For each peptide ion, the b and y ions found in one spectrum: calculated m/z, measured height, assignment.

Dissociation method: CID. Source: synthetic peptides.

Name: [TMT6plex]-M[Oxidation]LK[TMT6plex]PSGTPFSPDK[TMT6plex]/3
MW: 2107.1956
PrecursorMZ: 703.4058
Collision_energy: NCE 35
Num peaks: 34
294.68 5 y3^2
338.20 5 y4^2
376.28 95 y1
377.21 19 b1
424.28 32 b3^2
460.26 21 y6^2
472.80 1 b4^2
490.29 5 b2
491.30 8 y2
510.78 2 y7^2
516.32 8 b5^2
539.29 2 y8^2
544.83 11 b6^2
582.81 3 y9^2
588.36 89 y3
595.35 100 b7^2
631.33 10 y10^2
643.88 4 b8^2
675.39 42 y4
717.41 25 b9^2
760.93 67 b10^2
809.96 15 y11^2
822.46 12 y5
847.55 9 b3
866.97 78 b12^2
919.51 88 y6
944.60 43 b4
1020.56 4 y7
1031.63 2 b5
1077.58 7 y8
1088.65 2 b6
1164.61 1 y9
1189.70 17 b7
1261.66 20 y10

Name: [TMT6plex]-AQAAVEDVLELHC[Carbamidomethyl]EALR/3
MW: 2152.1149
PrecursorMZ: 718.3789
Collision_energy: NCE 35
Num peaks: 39
288.20 8 y2
301.21 10 b1
359.24 15 y3
393.19 26 y6^2
429.27 8 b2
449.73 14 y7^2
488.28 21 y4
500.30 14 b3
514.25 14 y8^2
570.80 47 y9^2
571.34 79 b4
620.33 53 y10^2
648.31 78 y5
670.41 53 b5
677.84 14 y11^2
742.36 7 y12^2
753.41 25 b12^2
785.37 99 y6
791.90 79 y13^2
799.45 16 b6
827.42 25 y14^2
833.43 18 b13^2
862.94 26 y15^2
897.95 5 b14^2
898.46 84 y7
914.48 100 b7
926.96 19 y16^2
933.47 42 b15^2
990.01 38 b16^2
1013.55 45 b8
1027.50 52 y8
1126.63 8 b9
1140.58 22 y9
1239.65 3 y10
1255.67 19 b10
1354.68 4 y11
1368.76 14 b11
1483.72 3 y12
1582.79 1 y13

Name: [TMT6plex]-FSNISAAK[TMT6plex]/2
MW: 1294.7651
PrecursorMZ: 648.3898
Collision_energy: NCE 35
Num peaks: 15
359.74 2 y5^2
376.28 42 y1
377.24 36 b1
447.31 36 y2
464.27 20 b2
518.35 32 y3
578.31 52 b3
605.38 100 y4
691.40 49 b4
718.47 25 y5
778.43 28 b5
832.51 27 y6
849.47 27 b6
919.54 75 y7
920.50 47 b7

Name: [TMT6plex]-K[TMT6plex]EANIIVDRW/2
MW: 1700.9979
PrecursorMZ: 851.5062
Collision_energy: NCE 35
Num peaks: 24
361.20 6 y2
401.23 3 y6^2
458.26 1 y7^2
493.77 2 y8^2
507.82 4 b5^2
558.30 2 y9^2
564.36 3 b6^2
575.29 2 y4
587.43 3 b1
613.90 5 b7^2
671.41 6 b8^2
688.38 2 y5
716.47 3 b2
749.46 14 b9^2
787.51 47 b3
801.46 8 y6
901.55 4 b4
915.50 100 y7
986.54 3 y8
1014.63 2 b5
1115.58 2 y9
1127.72 3 b6
1226.79 1 b7
1341.81 9 b8

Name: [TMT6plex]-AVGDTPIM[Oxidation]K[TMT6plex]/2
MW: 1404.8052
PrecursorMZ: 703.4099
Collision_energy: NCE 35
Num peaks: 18
301.21 12 b1
376.28 9 y1
400.28 11 b2
457.30 5 b3
475.26 4 y6^2
523.31 5 y2
553.31 20 y8^2
572.32 100 b4
636.40 2 y3
673.37 23 b5
733.45 14 y4
770.42 36 b6
834.50 54 y5
883.51 7 b7
949.52 3 y6
1006.54 13 y7
1030.54 4 b8
1105.61 8 y8

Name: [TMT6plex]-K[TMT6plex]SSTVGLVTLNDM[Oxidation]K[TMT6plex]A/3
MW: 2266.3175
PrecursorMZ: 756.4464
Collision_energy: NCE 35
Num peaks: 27
431.77 6 b4^2
447.31 8 y2
481.31 9 b5^2
509.82 32 b6^2
519.28 4 y7^2
566.36 74 b7^2
568.81 4 y8^2
587.43 4 b1
594.35 17 y3
615.89 100 b8^2
625.35 19 y9^2
666.42 49 b9^2
709.38 17 y4
722.96 34 b10^2
779.98 26 b11^2
823.42 40 y5
837.50 34 b12^2
862.54 2 b4
911.01 6 b13^2
936.50 13 y6
961.61 4 b5
1018.63 4 b6
1037.55 28 y7
1131.71 6 b7
1136.62 6 y8
1230.78 6 b8
1331.83 2 b9

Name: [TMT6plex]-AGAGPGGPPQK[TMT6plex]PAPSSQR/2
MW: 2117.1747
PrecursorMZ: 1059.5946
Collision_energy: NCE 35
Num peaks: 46
301.21 1 b1
358.23 12 b2
390.21 3 y3
429.27 17 b3
477.24 1 y4
486.29 17 b4
574.29 23 y5
583.34 3 b5
640.36 11 b6
645.33 7 y6
662.88 2 y10^2
688.91 6 b11^2
697.38 51 b7
711.41 15 y11^2
737.43 2 b12^2
739.92 4 y12^2
742.38 100 y7
768.43 2 y13^2
772.95 4 b13^2
794.44 5 b8
816.95 37 y14^2
821.48 4 b14^2
845.47 34 y15^2
864.99 2 b15^2
880.98 11 y16^2
891.49 4 b9
908.51 4 b16^2
909.49 36 y17^2
972.54 15 b17^2
1019.55 24 b10
1099.64 19 y8
1227.70 4 y9
1324.75 11 y10
1376.81 57 b11
1421.81 54 y11
1473.86 3 b12
1478.83 15 y12
1535.85 9 y13
1544.89 23 b13
1632.90 25 y14
1689.92 18 y15
1728.98 2 b15
1760.96 5 y16
1816.01 2 b16
1817.98 12 y17
1944.07 9 b17

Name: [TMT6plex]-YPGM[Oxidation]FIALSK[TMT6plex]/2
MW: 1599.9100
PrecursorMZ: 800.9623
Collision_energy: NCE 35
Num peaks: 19
376.28 17 y1
393.23 100 b1
463.31 35 y2
490.29 3 b2
547.31 5 b3
576.39 23 y3
604.85 12 y9^2
647.43 40 y4
694.34 5 b4
760.51 21 y5
841.41 5 b5
907.58 16 y6
954.50 9 b6
1025.53 8 b7
1054.62 1 y7
1111.64 3 y8
1138.62 10 b8
1208.69 87 y9
1225.65 5 b9

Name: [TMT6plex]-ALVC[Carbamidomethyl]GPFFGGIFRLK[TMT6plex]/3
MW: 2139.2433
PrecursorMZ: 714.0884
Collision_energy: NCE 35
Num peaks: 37
245.18 2 y2^2
301.21 30 b1
376.28 54 y1
396.77 5 y4^2
414.29 39 b2
453.31 2 y5^2
481.82 2 y6^2
489.36 28 y2
510.33 14 y7^2
513.36 39 b3
583.87 18 y8^2
645.46 19 y3
657.40 21 y9^2
673.39 37 b4
705.93 12 y10^2
730.41 37 b5
734.44 44 y11^2
792.53 12 y4
814.45 100 y12^2
826.45 21 b13^2
827.46 7 b6
863.99 68 y13^2
882.99 16 b14^2
905.61 5 y5
920.53 88 y14^2
962.63 5 y6
974.53 23 b7
1019.66 16 y7
1121.60 5 b8
1166.72 5 y8
1178.62 4 b9
1235.64 9 b10
1313.79 2 y9
1348.73 4 b11
1410.85 4 y10
1467.87 5 y11
1627.90 4 y12